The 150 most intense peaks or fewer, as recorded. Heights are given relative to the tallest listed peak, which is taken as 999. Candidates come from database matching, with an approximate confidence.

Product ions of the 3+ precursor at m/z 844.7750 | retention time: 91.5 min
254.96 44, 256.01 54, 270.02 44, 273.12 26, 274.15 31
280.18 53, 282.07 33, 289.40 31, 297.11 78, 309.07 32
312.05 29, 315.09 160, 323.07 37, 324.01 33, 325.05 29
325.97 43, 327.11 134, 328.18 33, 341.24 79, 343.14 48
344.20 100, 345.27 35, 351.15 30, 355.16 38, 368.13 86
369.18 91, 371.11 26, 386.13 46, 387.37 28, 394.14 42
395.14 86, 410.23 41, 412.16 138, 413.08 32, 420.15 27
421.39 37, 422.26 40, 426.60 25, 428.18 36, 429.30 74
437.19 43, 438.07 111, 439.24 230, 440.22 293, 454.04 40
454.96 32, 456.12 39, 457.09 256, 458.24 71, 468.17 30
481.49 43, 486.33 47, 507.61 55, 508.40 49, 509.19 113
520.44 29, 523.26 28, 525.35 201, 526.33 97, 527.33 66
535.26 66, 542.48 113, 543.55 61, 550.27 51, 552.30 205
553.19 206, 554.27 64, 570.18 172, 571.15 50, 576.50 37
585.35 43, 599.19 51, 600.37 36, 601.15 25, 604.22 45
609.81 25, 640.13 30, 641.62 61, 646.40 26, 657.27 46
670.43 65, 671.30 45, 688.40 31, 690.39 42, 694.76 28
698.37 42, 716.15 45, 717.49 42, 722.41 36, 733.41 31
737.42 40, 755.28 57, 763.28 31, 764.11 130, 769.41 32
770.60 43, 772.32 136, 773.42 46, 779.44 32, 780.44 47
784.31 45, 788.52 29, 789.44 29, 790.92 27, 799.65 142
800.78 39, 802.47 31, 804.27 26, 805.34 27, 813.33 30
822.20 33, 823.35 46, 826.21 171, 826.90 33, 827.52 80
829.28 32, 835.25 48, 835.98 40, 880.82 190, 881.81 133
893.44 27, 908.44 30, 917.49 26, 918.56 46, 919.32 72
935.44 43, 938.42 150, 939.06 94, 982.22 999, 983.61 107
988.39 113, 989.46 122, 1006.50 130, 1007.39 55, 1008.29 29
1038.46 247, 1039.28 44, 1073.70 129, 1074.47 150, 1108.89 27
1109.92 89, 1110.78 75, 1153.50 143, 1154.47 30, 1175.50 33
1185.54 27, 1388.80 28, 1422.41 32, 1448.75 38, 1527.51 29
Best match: LNSAAISDYAPNGLQVEGKETVQK, 0.98
Formula: C109H178N30O39 | Calculated mass: 2531.2867 Da | Error: +6.5 ppm | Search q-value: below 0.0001 | Protein: GTP cyclohydrolase 1 type 2 homolog (ybgI, P0AFP8) | Protein's organism: Escherichia coli | Order not fixed by the main ion series: L1-N2, P11-Q15, V16-E17, G18-K19, E20-K24
Ion assignments:
y5 604.22
y7 789.44
y7++ 395.14
y9++ 509.19
y14++ 764.11
y15++ 799.65
y16++ 880.82
y17++ 938.42
y18++ 982.22
y19++ 1038.46
y20++ 1074.47
y21++ 1109.92
y22++ 1153.50
b3 315.09
b4 386.13
b5 457.09
b6 570.18
b7 657.27
b8 772.32
b9 935.44
b10 1006.50
b4-H2O 368.13
b4-NH3 369.18
b5-NH3 440.22
b6-NH3 553.19
b10-H2O 988.39
b10-NH3 989.46
b5-H2O or y12+++ 439.24
b6-H2O or b11++ 552.30
b6-NH3 iso1 554.27
b6 iso1 571.15
b8 iso1 773.42
b10 iso1 1007.39

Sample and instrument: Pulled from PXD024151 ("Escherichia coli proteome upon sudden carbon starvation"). This sample is of Escherichia coli origin. The protein sample was treated with trypsin for digestion. The fragmentation method was CID, and the measurements were made on LTQ Orbitrap Elite. MS2 resolution: low (0.5 m/z tolerance).